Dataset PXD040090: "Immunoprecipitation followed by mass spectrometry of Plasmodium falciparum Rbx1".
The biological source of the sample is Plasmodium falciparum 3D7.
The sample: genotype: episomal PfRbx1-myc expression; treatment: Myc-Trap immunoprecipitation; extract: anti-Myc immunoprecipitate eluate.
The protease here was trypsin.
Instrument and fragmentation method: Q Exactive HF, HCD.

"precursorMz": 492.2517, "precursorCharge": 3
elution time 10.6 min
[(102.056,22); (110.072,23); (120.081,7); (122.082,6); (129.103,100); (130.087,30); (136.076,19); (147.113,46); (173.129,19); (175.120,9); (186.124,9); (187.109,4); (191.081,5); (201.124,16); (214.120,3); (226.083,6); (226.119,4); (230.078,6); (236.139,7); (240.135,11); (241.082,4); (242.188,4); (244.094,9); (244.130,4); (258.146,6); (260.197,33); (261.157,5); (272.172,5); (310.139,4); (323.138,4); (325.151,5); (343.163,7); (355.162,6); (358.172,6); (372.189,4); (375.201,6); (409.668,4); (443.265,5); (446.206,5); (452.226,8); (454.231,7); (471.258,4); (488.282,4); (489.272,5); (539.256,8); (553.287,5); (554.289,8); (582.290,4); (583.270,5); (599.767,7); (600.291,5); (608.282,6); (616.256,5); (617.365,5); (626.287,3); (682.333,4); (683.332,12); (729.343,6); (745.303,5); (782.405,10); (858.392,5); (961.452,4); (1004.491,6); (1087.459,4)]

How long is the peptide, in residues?
It contains 12 residues.

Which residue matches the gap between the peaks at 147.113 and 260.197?
Difference 113.084, in line with leucine or isoleucine (L/I) (residue mass 113.084).

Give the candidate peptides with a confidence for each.
KENVEEEKNDIK
Chance of being right: 0.99
Alternatives: none in contention

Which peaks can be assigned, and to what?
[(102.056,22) immonium E; (110.072,23) ?; (120.081,7) ?; (122.082,6) ?; (129.103,100) y1-H2O; (130.087,30) y1-NH3; (136.076,19) ?; (147.113,46) y1; (173.129,19) ?; (175.120,9) ?; (186.124,9) ?; (187.109,4) ?; (191.081,5) ?; (201.124,16) ?; (214.120,3) ?; (226.083,6) ?; (226.119,4) ?; (230.078,6) ?; (236.139,7) ?; (240.135,11) b2-H2O; (241.082,4) ?; (242.188,4) y2-H2O; (244.094,9) ?; (244.130,4) ?; (258.146,6) b2; (260.197,33) y2; (261.157,5) ?; (272.172,5) ?; (310.139,4) ?; (323.138,4) ?; (325.151,5) int(ENV-H2O); (343.163,7) int(ENV); (355.162,6) b3-NH3; (358.172,6) int(KND); (372.189,4) b3; (375.201,6) ?; (409.668,4) ?; (443.265,5) a4; (446.206,5) ?; (452.226,8) ?; (454.231,7) b4-NH3; (471.258,4) b4; (488.282,4) ?; (489.272,5) y4; (539.256,8) ?; (553.287,5) ?; (554.289,8) ?; (582.290,4) b5-H2O; (583.270,5) b5-NH3; (599.767,7) b10-NH3²⁺; (600.291,5) ?; (608.282,6) b10²⁺; (616.256,5) ?; (617.365,5) y5; (626.287,3) ?; (682.333,4) ?; (683.332,12) ?; (729.343,6) b6; (745.303,5) ?; (782.405,10) ?; (858.392,5) b7; (961.452,4) ?; (1004.491,6) y8; (1087.459,4) ?]

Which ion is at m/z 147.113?
m/z 147.113 = y1; the last residue (K), charge 1+.

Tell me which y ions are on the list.
y1, y2, y4, y5 and y8.